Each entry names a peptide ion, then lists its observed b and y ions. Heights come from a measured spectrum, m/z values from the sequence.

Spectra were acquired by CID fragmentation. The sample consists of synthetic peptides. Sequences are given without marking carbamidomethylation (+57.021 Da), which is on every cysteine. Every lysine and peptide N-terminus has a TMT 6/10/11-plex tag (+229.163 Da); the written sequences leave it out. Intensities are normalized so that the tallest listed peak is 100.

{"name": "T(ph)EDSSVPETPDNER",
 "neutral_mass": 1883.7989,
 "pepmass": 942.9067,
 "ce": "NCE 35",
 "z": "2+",
 "mass_to_charge": [411.184,418.204,528.751,533.231,540.227,615.784,630.284,655.254,673.297,731.332,737.818,742.286,829.318,860.374,928.386,957.427,1056.496,1143.528,1154.482,1230.560,1255.529,1345.587,1467.609,1474.629,1710.694],
 "intensity": [6,15,2,3,6,2,23,30,7,32,2,15,5,4,18,100,14,9,9,40,3,6,5,6,2],
 "ann": ["b1+","y3+","y9++","y4+","b2+","y11++","y5+","b3+","y12++","y6+","y13++","b4+","b5+","y7+","b6+","y8+","y9+","y10+","b8+","y11+","b9+","y12+","b11+","y13+","b13+"]}

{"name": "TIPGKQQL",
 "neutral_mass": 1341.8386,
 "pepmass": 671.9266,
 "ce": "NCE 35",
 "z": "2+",
 "mass_to_charge": [331.218,444.302,450.279,478.321,506.821,541.355,542.350,598.376,606.379,745.477,802.498,899.551,955.634,1012.635],
 "intensity": [30,43,10,5,4,3,15,3,38,3,4,100,2,12],
 "ann": ["b1+","b2+","y6++","b5++","y7++","b3+","b6++","b4+","b7++","y4+","y5+","y6+","b5+","y7+"]}

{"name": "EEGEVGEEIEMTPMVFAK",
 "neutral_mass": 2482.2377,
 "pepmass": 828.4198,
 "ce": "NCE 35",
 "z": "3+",
 "mass_to_charge": [359.213,376.276,412.749,447.313,461.275,488.255,511.799,545.277,577.319,594.381,641.840,674.319,693.450,698.383,773.388,855.936,905.470,921.543,959.452,998.502,1022.591,1063.023,1088.495,1153.631,1201.579,1282.674,1330.621,1461.662,1562.709],
 "intensity": [1,34,2,23,28,1,6,8,4,61,4,8,13,5,20,1,4,100,10,2,17,1,14,6,13,4,13,8,18],
 "ann": ["b1+","y1+","y5++","y2+","y6++","b2+","y7++","b3+","y8++","y3+","y9++","b4+","y4+","y10++","b5+","y13++","y14++","y6+","b7+","y16++","y7+","y17++","b8+","y8+","b9+","y9+","b10+","b11+","b12+"]}